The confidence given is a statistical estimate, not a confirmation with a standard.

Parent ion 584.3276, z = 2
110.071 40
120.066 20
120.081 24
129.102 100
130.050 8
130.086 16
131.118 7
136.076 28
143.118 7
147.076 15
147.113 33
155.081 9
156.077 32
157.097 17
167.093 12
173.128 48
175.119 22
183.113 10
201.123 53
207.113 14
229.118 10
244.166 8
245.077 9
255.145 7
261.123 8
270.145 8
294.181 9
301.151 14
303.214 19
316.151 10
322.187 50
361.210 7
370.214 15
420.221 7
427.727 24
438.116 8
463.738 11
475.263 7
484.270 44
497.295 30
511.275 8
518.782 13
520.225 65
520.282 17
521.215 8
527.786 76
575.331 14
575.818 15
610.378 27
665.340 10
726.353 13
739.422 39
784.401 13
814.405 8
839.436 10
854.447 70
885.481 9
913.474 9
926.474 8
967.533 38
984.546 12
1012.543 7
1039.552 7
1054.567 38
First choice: LSLDELH(cam)RK (strong, 90%)
Error: -0.1 ppm; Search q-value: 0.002
Identified fragments:
110.071 40 imm(H)
120.066 20 unknown
120.081 24 unknown
129.102 100 y1-H2O
130.050 8 unknown
130.086 16 y1-NH3
131.118 7 unknown
136.076 28 unknown
143.118 7 unknown
147.076 15 unknown
147.113 33 y1
155.081 9 unknown
156.077 32 unknown
157.097 17 unknown
167.093 12 unknown
173.128 48 a2
175.119 22 unknown
183.113 10 b2-H2O
201.123 53 b2
207.113 14 unknown
229.118 10 int LD
244.166 8 unknown
245.077 9 int DE
255.145 7 unknown
261.123 8 unknown
270.145 8 unknown
294.181 9 unknown
301.151 14 unknown
303.214 19 y2
316.151 10 int SLD
322.187 50 unknown
361.210 7 y5-H2O^2
370.214 15 y5^2
420.221 7 unknown
427.727 24 y6^2
438.116 8 unknown
463.738 11 unknown
475.263 7 y7-H2O^2
484.270 44 y7^2
497.295 30 y3
511.275 8 b8^2
518.782 13 y8-H2O^2
520.225 65 unknown
520.282 17 unknown
521.215 8 unknown
527.786 76 y8^2
575.331 14 unknown
575.818 15 precursor-NH3^2
610.378 27 y4
665.340 10 unknown
726.353 13 unknown
739.422 39 y5
784.401 13 unknown
814.405 8 unknown
839.436 10 unknown
854.447 70 y6
885.481 9 unknown
913.474 9 unknown
926.474 8 unknown
967.533 38 y7
984.546 12 unknown
1012.543 7 unknown
1039.552 7 unknown
1054.567 38 y8

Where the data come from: Sampled organism(s): Bos taurus. Experimental condition: material: rod outer segment membranes. Proteins were proteolysed with trypsin. Tandem mass spectra were obtained on Orbitrap Exploris 480 by means of HCD fragmentation.